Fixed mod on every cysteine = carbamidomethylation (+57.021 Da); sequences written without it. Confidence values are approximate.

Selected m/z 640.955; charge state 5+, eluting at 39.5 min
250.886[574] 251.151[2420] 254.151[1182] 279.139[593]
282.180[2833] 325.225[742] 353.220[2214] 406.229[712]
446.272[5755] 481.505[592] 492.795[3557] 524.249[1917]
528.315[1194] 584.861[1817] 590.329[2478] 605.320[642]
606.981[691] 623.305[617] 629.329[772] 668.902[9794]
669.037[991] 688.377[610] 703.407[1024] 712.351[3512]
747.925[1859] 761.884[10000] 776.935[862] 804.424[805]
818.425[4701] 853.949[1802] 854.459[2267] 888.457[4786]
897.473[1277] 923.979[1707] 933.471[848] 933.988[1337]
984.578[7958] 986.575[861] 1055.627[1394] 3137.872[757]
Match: HISGEPFDVLRGDVIASAPALAPALLSEAKR
Confidence: 0.90
Modifications: none; Calculated monoisotopic mass: 3199.7353 Da; Cleavages seen: 13 of 30; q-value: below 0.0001; Precursor neutral mass: 3199.739 Da
Fragment ions:
| m/z | ion |
|---|---|
| 590.33 | y5 |
| 703.41 | y6 |
| 984.58 | y9 |
| 492.80 | y9++ |
| 1055.63 | y10 |
| 528.32 | y10++ |
| 584.86 | y11++ |
| 668.90 | y13++ |
| 446.27 | y13+++ |
| 747.93 | y15++ |
| 251.15 | b2 |
| 524.25 | b5 |
| 712.35 | b13++ |
| 761.88 | b14++ |
| 818.43 | b15++ |
| 853.95 | b16++ |
| 897.47 | b17++ |
| 888.46 | b17-H2O++ |
| 923.98 | b18-H2O++ |
| 282.18 | int. PAL |
| 353.22 | int. APAL |

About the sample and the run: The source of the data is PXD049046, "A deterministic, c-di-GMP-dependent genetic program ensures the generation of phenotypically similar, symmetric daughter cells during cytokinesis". The sample under study is from Myxococcus xanthus. Sample details: material: cells; treatment: biotin 100 µM and cephalexin 35 µg/ml; time: 4 h; medium: 1% CTT liquid medium; extract: streptavidin enrichment of biotinylated proteins, on-bead tryptic digest. The digest was prepared with trypsin. Fragmentation was carried out by HCD, with Orbitrap Exploris 480 as the instrument.